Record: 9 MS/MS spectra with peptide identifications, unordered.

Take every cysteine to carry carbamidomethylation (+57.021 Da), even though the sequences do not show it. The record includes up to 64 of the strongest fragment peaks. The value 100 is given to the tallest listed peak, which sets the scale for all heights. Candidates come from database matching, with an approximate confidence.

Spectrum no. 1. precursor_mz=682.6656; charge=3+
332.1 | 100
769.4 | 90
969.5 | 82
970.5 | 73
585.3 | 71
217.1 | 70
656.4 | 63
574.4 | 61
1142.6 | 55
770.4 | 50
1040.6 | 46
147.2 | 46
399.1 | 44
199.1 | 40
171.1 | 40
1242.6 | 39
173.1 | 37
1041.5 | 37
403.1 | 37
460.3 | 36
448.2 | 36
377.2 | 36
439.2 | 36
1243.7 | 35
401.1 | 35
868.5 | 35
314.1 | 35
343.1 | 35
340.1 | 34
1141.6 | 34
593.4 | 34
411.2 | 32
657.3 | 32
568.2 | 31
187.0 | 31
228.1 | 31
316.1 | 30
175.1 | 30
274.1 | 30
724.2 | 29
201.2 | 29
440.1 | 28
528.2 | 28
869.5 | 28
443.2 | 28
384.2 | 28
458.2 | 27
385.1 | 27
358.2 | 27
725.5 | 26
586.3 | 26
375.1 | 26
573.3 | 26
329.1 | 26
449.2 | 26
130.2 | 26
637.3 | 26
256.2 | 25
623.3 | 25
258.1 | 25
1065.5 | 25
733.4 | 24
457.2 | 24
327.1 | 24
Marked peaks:
147.2,y1 +K
377.2,y3 +MV
448.2,y4 +A
585.3,y5 +H
656.4,y6 +A
329.1,y6++
769.4,y7 +L
868.5,y8 +V
969.5,y9 +T
1040.6,y10 +A
1141.6,y11 +T
1242.6,y12 +T
217.1,b2 +TN[Deamidated]
332.1,b3 +D
403.1,b4 +A
228.1,y2-H2O
314.1,b3-H2O
457.2,b5-NH3
375.1,a4
586.3,y5 isotope
657.3,y6 isotope
770.4,y7 isotope
1041.5,y10 isotope
1243.7,y12 isotope
Leading candidate: TN[Deamidated]DAAGDGTTTATVLAHAMVK (firm)
Modified residues: deamidation on N2; Chemical formula: C84H140N24O33S; Mass error: +0.7 ppm; Bonds covered: 14 of 20; Residues whose order the peaks leave open: T1-N2, A5-T9, M19-V20

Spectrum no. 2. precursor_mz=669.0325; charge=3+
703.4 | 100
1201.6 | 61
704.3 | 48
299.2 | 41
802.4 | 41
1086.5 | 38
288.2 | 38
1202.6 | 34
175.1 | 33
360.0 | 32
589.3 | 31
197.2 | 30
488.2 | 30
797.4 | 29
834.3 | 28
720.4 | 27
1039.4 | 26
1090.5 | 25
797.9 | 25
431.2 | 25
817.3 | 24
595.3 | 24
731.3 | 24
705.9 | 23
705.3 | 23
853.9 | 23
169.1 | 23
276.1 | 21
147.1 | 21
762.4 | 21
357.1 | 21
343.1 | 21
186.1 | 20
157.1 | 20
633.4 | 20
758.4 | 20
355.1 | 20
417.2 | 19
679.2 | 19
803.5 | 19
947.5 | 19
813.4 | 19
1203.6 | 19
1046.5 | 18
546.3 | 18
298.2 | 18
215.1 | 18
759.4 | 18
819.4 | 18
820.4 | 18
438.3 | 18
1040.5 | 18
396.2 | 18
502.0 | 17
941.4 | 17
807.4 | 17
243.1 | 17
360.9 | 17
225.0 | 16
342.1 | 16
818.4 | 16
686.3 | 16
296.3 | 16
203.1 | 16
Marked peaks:
175.1,y1 +R
288.2,y2 +L
417.2,y3 +E
488.2,y4 +A
589.3,y5 +T
703.4,y6 +N
802.4,y7 +V
1086.5,y10 +GNL
1201.6,y11 +N[Deamidated]
797.4,y15++
853.9,y16++ +L
299.2,b3 +LGQ
1090.5,b11
157.1,y1-H2O
686.3,y6-NH3
704.3,y6 isotope
803.5,y7 isotope
1202.6,y11 isotope
Leading candidate: LGQLALAHN[Deamidated]GNLVNTAELR (firm)
Modified residues: deamidation on N9; Chemical formula: C86H145N27O28; Mass error: +0.2 ppm; Bonds covered: 12 of 18; Residues whose order the peaks leave open: L1-Q3, A5-H8, G10-N11

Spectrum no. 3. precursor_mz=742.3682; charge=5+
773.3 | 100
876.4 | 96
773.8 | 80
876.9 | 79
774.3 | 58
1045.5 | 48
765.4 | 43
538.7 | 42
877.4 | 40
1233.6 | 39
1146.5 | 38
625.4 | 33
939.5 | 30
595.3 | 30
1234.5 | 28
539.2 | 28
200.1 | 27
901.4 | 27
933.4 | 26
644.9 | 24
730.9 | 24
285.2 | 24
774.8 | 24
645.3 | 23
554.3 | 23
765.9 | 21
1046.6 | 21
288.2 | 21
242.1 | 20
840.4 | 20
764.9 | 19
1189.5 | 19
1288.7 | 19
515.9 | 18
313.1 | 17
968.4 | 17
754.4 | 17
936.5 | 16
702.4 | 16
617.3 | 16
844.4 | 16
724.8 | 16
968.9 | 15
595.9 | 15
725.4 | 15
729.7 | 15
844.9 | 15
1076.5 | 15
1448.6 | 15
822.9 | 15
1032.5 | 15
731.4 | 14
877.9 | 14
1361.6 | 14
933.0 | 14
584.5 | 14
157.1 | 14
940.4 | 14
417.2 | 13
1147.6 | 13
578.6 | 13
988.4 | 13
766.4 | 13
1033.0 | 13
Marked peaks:
288.2,y2 +LR
417.2,y3 +E
554.3,y4 +H
625.4,y5 +A
313.1,y5++
754.4,y6 +E
901.4,y7 +F
988.4,y8 +S
1045.5,y9 +G
1146.5,y10 +T
1233.6,y11 +S
617.3,y11++
1361.6,y13 +GA
1448.6,y14 +S
724.8,y14++
773.3,y15++ +P
822.9,y16++ +V
840.4,b8
939.5,b9 +V
1076.5,b10 +H
538.7,b10++
1189.5,b11 +L
595.3,b11++
1288.7,b12 +V
644.9,b12++
702.4,b13++ +N[Deamidated]
730.9,b14++ +G
876.4,b17++ +SM[Oxidation]G
933.4,b18++ +L
968.4,b19++ +A
1032.5,b20++ +Q
936.5,b29+++
157.1,y1-H2O
940.4,b9 isotope
1046.6,y9 isotope
1147.6,y10 isotope
1234.5,y11 isotope
Leading candidate: GRPTVEAEVHLVN[Deamidated]GSM[Oxidation]GLAQVPSGASTGSFEAHELR (good)
Modified residues: deamidation on N13 and oxidation on M16; Chemical formula: C157H251N47O55S; Mass error: +1.0 ppm; Bonds covered: 24 of 35; Residues whose order the peaks leave open: G1-E8, S15-G17, G24-A25, L35-R36

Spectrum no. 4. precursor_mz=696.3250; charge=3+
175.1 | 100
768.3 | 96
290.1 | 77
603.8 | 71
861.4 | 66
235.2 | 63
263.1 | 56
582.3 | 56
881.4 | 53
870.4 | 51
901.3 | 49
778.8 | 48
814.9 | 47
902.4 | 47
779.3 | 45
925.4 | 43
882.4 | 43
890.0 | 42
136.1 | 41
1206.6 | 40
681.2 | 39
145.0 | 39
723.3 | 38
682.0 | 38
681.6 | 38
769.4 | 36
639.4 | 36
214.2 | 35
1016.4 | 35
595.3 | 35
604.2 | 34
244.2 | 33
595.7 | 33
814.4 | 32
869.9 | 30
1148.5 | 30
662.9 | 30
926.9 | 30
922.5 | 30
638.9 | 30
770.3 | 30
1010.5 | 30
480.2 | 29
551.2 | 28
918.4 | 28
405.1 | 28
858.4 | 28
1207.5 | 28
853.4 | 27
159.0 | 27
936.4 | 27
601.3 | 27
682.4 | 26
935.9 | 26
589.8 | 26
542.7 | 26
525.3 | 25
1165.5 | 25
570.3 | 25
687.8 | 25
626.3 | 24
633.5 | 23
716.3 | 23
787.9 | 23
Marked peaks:
175.1,y1 +R
290.1,y2 +D
582.3,y4 +YE
681.2,y5 +V
768.3,y6 +S
1010.5,y8 +EI
525.3,b5
145.0,a2
603.8,y10++ or b12++
881.4,y7 or b9
1206.6,y10 or b12
136.1,Y immonium
769.4,y6 isotope
Leading candidate: TADQAGTVVPVEISVYEDR with a calcium ion in place of two protons (+37.947 Da); the site is not settled (good)

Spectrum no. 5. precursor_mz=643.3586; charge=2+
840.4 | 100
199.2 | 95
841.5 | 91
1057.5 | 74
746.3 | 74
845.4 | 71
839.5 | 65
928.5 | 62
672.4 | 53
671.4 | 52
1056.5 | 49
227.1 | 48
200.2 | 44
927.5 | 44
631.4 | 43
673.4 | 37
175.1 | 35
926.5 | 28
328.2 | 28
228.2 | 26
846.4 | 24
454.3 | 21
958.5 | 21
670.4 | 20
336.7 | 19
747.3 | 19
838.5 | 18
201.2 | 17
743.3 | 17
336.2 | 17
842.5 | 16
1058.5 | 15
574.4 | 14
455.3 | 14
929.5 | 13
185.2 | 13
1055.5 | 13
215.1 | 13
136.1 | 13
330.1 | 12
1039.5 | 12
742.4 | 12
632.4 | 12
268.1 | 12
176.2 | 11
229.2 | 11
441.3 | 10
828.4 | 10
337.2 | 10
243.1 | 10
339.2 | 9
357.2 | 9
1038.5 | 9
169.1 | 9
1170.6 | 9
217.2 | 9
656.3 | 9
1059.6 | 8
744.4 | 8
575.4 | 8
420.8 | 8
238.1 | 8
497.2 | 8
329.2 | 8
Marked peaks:
175.1,y1 +R
631.4,y6
746.3,y7 +N[Deamidated]
845.4,y8 +V
958.5,y9 +L
215.1,b2 +VD
328.2,b3 +I
441.3,b4 +L
840.4,b8
828.4,y8-NH3
632.4,y6 isotope
747.3,y7 isotope
846.4,y8 isotope
Leading candidate: VDILVN[Deamidated]NAGITR (good); else VDILVNN[Deamidated]AGITR (speculative)
Modified residues: deamidation on N6; Chemical formula: C55H96N16O19; Mass error: -0.9 ppm; Bonds covered: 7 of 11; Residues whose order the peaks leave open: V1-D2, N7-A8, G9-T11

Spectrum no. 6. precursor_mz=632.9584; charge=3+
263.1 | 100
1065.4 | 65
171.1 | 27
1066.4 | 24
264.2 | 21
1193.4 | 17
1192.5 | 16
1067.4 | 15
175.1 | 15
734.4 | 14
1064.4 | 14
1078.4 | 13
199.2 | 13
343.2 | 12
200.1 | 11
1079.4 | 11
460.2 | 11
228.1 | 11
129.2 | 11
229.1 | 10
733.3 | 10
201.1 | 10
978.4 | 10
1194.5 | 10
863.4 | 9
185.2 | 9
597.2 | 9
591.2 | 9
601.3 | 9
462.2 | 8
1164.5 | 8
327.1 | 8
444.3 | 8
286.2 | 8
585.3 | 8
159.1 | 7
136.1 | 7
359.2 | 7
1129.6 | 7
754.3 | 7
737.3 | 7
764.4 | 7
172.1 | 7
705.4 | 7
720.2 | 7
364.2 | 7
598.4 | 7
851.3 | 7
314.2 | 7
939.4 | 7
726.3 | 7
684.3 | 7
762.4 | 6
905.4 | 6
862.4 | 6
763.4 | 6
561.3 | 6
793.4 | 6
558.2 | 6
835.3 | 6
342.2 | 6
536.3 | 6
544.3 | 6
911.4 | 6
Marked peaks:
263.1,y2 +PF
705.4,y6
835.3,y14++
228.1,b3 +GGL
343.2,b4 +D
591.2,b6 +FT
1078.4,b10
1192.5,b11 +N
597.2,b11++
460.2,y4-H2O
911.4,y16-H2O++
1079.4,b10 isotope
Leading candidate: GGLDFTKDDENINSQPF (good)
Modified residues: none; Chemical formula: C82H121N21O31; Mass error: -0.2 ppm; Bonds covered: 6 of 16; Residues whose order the peaks leave open: G1-L3, F5-T6, K7-E10, I12-Q15, P16-F17

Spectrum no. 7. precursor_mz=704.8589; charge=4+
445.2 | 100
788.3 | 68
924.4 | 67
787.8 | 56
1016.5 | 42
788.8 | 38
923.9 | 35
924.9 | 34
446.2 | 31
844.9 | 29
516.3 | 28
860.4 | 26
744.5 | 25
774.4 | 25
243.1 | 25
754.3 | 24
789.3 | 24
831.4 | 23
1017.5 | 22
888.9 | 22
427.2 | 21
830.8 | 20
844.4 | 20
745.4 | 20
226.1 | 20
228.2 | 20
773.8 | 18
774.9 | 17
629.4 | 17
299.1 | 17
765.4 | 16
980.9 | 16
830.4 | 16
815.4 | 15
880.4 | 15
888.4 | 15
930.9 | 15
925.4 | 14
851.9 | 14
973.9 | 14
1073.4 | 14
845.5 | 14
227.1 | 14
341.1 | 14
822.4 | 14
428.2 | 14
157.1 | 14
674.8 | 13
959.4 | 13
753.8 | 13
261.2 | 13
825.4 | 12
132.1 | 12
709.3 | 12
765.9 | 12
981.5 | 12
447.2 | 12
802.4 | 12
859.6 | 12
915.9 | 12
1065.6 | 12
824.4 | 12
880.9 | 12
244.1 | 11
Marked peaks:
261.2,y2 +NK
445.2,y4 +PS
516.3,y5 +A
629.4,y6 +L
744.5,y7 +D
815.4,y8 +A
959.4,y10 +GS
1016.5,y11 +G
753.8,y15++
888.9,y18++ +GVL
924.4,y19++ +A
243.1,b2 +NQ
788.3,b16++
844.4,b17++ +L
427.2,y4-H2O
226.1,b2-NH3
446.2,y4 isotope
1017.5,y11 isotope
Leading candidate: NQSGATLNAIAGVLPELIGGSADLAPSNK + a calcium ion in place of two protons (+37.947 Da) (site open) (good)

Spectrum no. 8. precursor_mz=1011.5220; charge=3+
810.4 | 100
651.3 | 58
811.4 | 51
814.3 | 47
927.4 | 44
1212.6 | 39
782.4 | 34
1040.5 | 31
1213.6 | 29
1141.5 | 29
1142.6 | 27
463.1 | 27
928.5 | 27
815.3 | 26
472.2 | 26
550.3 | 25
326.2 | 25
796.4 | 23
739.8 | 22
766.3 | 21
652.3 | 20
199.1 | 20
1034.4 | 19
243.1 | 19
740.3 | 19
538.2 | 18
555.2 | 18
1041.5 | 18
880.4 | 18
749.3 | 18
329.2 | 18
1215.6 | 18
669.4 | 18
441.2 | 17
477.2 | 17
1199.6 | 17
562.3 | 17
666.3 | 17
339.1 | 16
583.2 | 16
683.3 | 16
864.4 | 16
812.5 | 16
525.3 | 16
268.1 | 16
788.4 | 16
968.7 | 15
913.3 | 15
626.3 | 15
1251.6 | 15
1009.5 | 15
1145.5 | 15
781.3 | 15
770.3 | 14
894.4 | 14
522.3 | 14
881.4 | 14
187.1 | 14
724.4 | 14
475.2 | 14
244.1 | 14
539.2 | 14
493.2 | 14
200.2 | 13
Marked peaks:
463.1,y5
550.3,y6 +S
651.3,y7 +T
326.2,y7++
814.3,y8 +Y
927.4,y9 +I
1040.5,y10 +L
1141.5,y11 +T
1212.6,y12 +A
187.1,b2 +GE
472.2,b4 +ER
810.4,b7 +PLQ
782.4,a7
652.3,y7 isotope
811.4,b7 isotope
815.3,y8 isotope
928.5,y9 isotope
1041.5,y10 isotope
1213.6,y12 isotope
Leading candidate: GEERPLQPTNQNLETLATLIYTSGTTGK (good)
Modified residues: none; Chemical formula: C130H214N36O47; Mass error: -0.7 ppm; Bonds covered: 11 of 27; Residues whose order the peaks leave open: G1-E2, E3-R4, P5-Q7, P8-L16, G24-K28

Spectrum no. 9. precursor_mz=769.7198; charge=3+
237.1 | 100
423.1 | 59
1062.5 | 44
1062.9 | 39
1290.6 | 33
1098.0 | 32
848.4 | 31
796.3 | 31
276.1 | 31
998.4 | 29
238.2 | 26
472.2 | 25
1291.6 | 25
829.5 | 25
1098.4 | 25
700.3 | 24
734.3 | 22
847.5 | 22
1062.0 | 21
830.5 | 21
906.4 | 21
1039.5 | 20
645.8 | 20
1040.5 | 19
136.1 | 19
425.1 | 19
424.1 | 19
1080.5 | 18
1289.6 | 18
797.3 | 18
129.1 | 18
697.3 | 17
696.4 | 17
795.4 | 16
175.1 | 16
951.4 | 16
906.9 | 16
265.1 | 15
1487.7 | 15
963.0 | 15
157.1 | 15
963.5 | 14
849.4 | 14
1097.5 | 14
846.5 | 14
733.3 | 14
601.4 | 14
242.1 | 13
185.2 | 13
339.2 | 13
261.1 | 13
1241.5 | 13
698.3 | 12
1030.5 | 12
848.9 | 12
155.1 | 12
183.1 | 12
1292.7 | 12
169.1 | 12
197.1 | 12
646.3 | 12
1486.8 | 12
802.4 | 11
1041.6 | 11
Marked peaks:
175.1,y1 +R
472.2,y4 +SPL
237.1,y4++
601.4,y5 +E
700.3,y6 +V
829.5,y7 +E
1039.5,y9 +PL
848.4,y14++
906.4,y15++ +D
963.0,y16++ +L
998.4,y17++ +A
1062.5,y19++ +GA
1098.0,y20++ +A
185.2,b2 +IA
242.1,b3 +G
795.4,b15-H2O++
846.5,a9
136.1,Y immonium
Leading candidate: IAGAALDVYENEPLEVESPLR, carrying a sodium ion in place of a proton (+21.982 Da) at an undetermined site (good)

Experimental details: Organism(s): Trichodesmium erythraeum IMS101. Sample details: strain: IMS101. The digesting enzyme was trypsin. Analysis was carried out on Orbitrap Fusion. Fragment m/z values are accurate only to about 0.5.